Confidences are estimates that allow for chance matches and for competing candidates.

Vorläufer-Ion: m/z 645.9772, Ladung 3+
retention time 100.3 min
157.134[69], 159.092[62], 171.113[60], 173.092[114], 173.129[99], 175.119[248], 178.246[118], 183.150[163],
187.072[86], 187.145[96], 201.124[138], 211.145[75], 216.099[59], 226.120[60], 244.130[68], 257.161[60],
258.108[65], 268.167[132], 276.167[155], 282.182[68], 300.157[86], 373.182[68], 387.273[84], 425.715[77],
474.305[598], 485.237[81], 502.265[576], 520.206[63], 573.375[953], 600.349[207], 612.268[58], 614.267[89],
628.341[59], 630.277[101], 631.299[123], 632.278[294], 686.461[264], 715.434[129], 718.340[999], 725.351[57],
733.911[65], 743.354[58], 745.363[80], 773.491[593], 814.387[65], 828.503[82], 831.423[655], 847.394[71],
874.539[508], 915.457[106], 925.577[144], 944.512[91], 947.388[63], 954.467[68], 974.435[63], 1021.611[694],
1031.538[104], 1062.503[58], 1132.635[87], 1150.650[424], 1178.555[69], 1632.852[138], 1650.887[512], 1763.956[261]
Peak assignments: 718.340: y6, 831.423: y7, 502.265: y4, 632.278: b6, 175.119: y1, 276.167: y2, 201.124: b2, 631.299: y5, 1031.538: y9, 173.129: a2, 944.512: y8, 614.267: b6-H2O, 485.237: y4-NH3, 745.363: b7, 814.387: y7-NH3
Putative IDs:
  LSAC[Carbamidomethyl]EALC[Carbamidomethyl]SLLSEPETR, probability 99%
Mods: carbamidomethylation on C4 and carbamidomethylation on C8 | Formula: C79H134N22O30S2 | Share of listed intensity explained: 32% | Cleavages seen: 11 of 16 | Source protein: EDR1/CTR1/ARMC3-like peptidase-like domain-containing protein (g.10451, A0A1B6FTZ8) | Residues the ladder does not order: L1-S2, A3-A6, P14-E15
Likely also present: ATLGEADKEFTSIVSLVR, 3+, precursor 646.02. Ions: 173.092: b2, 387.273: y3, 474.305: y4, 573.375: y5, 686.461: y6, 773.491: y7, 874.539: y8, 1021.611: y9, 1150.650: y10, 1650.887: y15, 1763.956: y16

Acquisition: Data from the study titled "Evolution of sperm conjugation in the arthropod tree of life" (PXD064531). Sample details: organism: Cuerna striata; material: spermatostyles (pooled from several males); extract: SDS-PAGE gel slice, in-gel tryptic digest; fraction: gel slice 2. The proteins underwent trypsin digestion. Data were collected on Orbitrap Fusion Lumos.